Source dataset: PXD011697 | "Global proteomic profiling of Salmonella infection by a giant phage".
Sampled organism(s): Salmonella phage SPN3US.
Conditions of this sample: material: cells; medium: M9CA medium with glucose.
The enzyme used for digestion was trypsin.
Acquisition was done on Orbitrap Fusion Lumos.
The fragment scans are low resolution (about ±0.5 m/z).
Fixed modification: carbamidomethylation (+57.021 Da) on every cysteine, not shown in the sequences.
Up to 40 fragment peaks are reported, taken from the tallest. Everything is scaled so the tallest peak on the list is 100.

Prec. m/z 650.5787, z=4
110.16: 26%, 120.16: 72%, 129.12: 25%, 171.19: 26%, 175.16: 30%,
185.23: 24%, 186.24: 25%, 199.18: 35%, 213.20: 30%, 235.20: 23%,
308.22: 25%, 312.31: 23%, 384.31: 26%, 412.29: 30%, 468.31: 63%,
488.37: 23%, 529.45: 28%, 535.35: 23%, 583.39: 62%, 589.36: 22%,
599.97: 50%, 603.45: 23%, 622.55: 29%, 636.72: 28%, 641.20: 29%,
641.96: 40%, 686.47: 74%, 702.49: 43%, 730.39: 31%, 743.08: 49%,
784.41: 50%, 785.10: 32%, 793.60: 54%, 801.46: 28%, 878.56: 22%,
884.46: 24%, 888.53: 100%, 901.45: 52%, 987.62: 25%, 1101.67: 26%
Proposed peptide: GIHNLSQAPHGCVLTIGNFDGVHR (almost certain)
Modifications: only the fixed ones
Chemical formula: C112H175N37O33S
Error: -0.6 ppm
Explained intensity: 53%
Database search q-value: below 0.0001
Fragment ions:
110.16: 26% (Imm-H), 120.16: 72% (Imm-F), 129.12: 25% (unknown), 171.19: 26% (b2+), 175.16: 30% (y1+),
185.23: 24% (unknown), 186.24: 25% (unknown), 199.18: 35% (unknown), 213.20: 30% (unknown), 235.20: 23% (unknown),
308.22: 25% (b3+), 312.31: 23% (y2+), 384.31: 26% (unknown), 412.29: 30% (unknown), 468.31: 63% (y4+),
488.37: 23% (unknown), 529.45: 28% (b15+++), 535.35: 23% (b5+), 583.39: 62% (y5+), 589.36: 22% (unknown),
599.97: 50% (unknown), 603.45: 23% (unknown), 622.55: 29% (unknown), 636.72: 28% (b12++), 641.20: 29% (unknown),
641.96: 40% (unknown), 686.47: 74% (b13++), 702.49: 43% (unknown), 730.39: 31% (y6+), 743.08: 49% (b14++),
784.41: 50% (b15-H2O++), 785.10: 32% (unknown), 793.60: 54% (b15++), 801.46: 28% (unknown), 878.56: 22% (b17++),
884.46: 24% (y8-NH3+), 888.53: 100% (unknown), 901.45: 52% (y8+), 987.62: 25% (unknown), 1101.67: 26% (unknown)